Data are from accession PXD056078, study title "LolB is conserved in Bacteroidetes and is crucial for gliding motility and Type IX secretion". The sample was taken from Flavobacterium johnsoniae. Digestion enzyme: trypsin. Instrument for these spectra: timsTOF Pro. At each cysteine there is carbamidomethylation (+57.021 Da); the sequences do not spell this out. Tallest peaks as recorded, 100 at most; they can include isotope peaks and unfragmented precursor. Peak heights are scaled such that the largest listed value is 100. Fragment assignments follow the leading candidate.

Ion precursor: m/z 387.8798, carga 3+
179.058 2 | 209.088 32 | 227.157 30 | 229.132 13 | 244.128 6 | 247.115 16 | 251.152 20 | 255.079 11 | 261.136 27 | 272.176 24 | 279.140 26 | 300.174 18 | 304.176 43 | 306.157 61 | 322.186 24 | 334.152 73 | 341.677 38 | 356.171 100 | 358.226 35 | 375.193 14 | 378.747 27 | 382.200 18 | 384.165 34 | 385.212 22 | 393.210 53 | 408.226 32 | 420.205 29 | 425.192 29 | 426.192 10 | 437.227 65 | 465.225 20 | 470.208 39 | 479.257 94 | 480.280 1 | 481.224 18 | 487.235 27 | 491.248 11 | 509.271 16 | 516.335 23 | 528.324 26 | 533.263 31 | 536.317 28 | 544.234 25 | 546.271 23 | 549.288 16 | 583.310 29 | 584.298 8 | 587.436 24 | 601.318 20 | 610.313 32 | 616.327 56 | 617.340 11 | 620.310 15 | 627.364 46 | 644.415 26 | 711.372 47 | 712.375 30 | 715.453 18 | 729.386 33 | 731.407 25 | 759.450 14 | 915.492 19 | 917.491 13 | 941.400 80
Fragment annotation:
ion	m/z
y4	479.257
y5	616.327
y3	408.226
y7	915.492
parent-NH3+++	382.200
b2-H2O	229.132
y2-NH3	244.128
Top candidate: VFWLHAFNK, probability 90%
PTMs: none
Molecular formula: C59H80N14O11
Calculated mass: 1160.6131 Da
Mass error: +3.8 ppm
Share of listed intensity explained: 13%
Cleavages seen: 4 of 8
Species: Flavobacterium johnsoniae
Measured neutral mass: 1160.618 Da
Stretches of unproven order: V1-F2, W3-L4, F7-K9